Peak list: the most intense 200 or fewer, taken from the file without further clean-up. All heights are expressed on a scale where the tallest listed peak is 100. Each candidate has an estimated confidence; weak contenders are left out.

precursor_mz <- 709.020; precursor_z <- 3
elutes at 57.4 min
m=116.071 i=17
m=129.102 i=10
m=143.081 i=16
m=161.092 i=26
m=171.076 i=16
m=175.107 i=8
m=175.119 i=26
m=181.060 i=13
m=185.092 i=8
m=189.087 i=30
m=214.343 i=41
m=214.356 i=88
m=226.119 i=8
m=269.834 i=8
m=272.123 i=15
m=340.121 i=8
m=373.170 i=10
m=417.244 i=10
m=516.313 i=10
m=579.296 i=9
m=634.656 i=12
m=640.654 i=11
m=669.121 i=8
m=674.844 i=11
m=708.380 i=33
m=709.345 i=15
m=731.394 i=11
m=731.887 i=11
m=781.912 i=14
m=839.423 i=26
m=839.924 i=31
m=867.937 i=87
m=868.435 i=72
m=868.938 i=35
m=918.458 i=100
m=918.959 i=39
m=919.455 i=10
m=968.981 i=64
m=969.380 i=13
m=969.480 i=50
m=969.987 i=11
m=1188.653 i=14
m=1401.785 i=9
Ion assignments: a_2 at 161.092, b_2-H2O at 171.076, y_1 at 175.119, b_2 at 189.087, b_3-H2O at 272.123, b_4-H2O at 373.170, y_3 at 417.244, y_4 at 516.313, y_11++ at 674.844, y_12++ at 731.394, y_13++ at 781.912, y_14++ at 839.423, y_14++ isotope at 839.924, y_15++ at 867.937, y_15++ isotope at 868.435, y_15++ 2nd isotope at 868.938, y_16++ at 918.458, y_16++ isotope at 918.959, y_16++ 2nd isotope at 919.455, y_17++ at 968.981, y_17++ isotope at 969.480, y_17++ 2nd isotope at 969.987, y_10 at 1188.653
Assignment: STTTGDTLC(+57.02)SDKDKVVLER
P(correct): 99%
PTMs: carbamidomethylation on C9 | Formula: C86H149N25O35S | Theoretical neutral mass: 2124.0369 Da | Cleavages seen: 11 of 18 | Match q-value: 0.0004

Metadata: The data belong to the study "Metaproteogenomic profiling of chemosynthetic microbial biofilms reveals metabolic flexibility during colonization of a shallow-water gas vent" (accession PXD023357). Recorded for this sample: organism: microbial mat metagenome (Epsilon- and Gammaproteobacteria); material: filamentous microbial biofilm; setting: shallow-water marine gas vent, about 3 m depth; extract: total protein, Laemmli buffer and urea, in-gel trypsin digest; method: label-free nanoLC-MS/MS, C18, Q Exactive HF, data-dependent acquisition. Digest: trypsin.